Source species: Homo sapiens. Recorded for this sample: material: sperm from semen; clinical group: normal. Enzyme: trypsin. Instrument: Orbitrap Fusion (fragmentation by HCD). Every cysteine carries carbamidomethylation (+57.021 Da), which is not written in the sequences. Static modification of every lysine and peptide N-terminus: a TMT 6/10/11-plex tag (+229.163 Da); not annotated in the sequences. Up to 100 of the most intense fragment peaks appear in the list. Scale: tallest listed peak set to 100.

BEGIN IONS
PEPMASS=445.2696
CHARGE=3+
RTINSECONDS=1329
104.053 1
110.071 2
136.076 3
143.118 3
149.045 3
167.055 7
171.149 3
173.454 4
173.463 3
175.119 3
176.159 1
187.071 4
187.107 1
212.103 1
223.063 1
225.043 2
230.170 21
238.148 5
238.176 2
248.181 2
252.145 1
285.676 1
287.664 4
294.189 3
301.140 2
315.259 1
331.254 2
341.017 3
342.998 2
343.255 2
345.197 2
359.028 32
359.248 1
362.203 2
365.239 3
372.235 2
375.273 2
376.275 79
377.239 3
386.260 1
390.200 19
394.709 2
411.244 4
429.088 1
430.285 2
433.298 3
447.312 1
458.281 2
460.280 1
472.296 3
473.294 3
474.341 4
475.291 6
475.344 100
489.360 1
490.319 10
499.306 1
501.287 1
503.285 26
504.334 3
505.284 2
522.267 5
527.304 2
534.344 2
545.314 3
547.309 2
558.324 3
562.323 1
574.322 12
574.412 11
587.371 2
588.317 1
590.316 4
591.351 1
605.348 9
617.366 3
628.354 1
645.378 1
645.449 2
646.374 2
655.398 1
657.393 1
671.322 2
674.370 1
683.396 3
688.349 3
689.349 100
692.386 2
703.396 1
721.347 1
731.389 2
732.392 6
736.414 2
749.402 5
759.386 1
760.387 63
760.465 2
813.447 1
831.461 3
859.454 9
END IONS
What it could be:
  CLADAVVK: 0.99
Molecular formula: C53[13C]8H106N12[15N]2O16S | Theoretical neutral mass: 1332.7841 Da | Intensity explained: 67% | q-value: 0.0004 | Source protein: MICOS complex subunit MIC10 (MICOS10, Q5TGZ0) | Location: 13-20 | Protein's organism: Homo sapiens | Neutral mass: 1332.787 Da
Fragment assignments: 689.349: b4 | 475.344: y2 | 376.275: y1 | 760.387: b5 | 503.285: b2 | 230.170: whole tag | 390.200: b1 | 574.322: b3 | 574.412: y3 | 859.454: b6 | 732.392: a5 | 475.291: a2 | 187.071: internal AD | 831.461: a6 | 645.449: y4 | 238.176: y2²⁺ | 362.203: a1 | 359.248: y1-NH3